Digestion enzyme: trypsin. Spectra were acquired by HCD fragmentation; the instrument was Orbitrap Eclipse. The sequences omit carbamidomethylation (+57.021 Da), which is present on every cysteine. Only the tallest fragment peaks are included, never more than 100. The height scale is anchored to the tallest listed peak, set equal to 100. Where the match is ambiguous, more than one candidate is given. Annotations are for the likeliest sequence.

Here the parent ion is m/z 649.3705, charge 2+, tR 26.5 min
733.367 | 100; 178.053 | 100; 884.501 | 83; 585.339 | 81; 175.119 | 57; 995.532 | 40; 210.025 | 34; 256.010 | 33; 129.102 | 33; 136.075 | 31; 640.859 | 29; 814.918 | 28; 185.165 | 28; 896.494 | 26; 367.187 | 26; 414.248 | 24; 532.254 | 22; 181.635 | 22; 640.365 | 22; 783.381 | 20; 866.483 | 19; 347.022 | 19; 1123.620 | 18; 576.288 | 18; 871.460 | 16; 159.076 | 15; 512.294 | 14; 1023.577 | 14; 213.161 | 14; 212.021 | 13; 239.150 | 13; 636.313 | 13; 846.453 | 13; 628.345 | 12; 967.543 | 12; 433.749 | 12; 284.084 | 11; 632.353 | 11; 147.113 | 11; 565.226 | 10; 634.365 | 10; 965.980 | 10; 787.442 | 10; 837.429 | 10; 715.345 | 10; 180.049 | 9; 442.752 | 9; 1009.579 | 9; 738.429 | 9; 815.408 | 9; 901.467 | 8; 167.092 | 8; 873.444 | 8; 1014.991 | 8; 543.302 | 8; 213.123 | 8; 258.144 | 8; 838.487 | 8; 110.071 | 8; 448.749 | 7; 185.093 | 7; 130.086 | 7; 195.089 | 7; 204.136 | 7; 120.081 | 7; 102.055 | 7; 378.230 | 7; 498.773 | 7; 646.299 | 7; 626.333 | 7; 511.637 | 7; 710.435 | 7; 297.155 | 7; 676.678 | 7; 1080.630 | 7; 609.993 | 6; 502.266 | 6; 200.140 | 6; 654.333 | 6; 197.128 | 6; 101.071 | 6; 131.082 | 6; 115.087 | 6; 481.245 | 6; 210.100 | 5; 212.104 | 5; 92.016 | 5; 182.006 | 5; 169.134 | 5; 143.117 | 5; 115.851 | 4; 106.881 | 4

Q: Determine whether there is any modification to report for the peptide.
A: Modifications to report: none.

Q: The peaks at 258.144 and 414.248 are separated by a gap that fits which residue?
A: Delta = 156.104; match: arginine (R) (residue mass 156.101).

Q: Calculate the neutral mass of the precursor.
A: From (m/z − 1.00728) × 2 we get 1296.726 Da.

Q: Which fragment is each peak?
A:
131.082	a_2
159.076	b_2
175.119	y_1
258.144	b_3
414.248	b_4
433.749	y_8-H2O 2+
442.752	y_8 2+
448.749	b_9 2+
640.365	parent-H2O 2+
640.859	parent-NH3 2+
787.442	y_7
866.483	y_8-H2O
884.501	y_8
896.494	b_9
1009.579	b_10
1023.577	y_9-NH3
1123.620	b_11

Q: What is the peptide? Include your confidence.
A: SAVRPASLNLNR
Assignment confidence: 99%

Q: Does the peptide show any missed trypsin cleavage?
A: None.

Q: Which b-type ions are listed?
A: b2, b3, b4, b9, b10 and b11.

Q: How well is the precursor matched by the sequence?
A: m/z calculated: 649.3704. Resulting error: +0.2 ppm.

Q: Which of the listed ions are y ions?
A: y1, y7 and y8.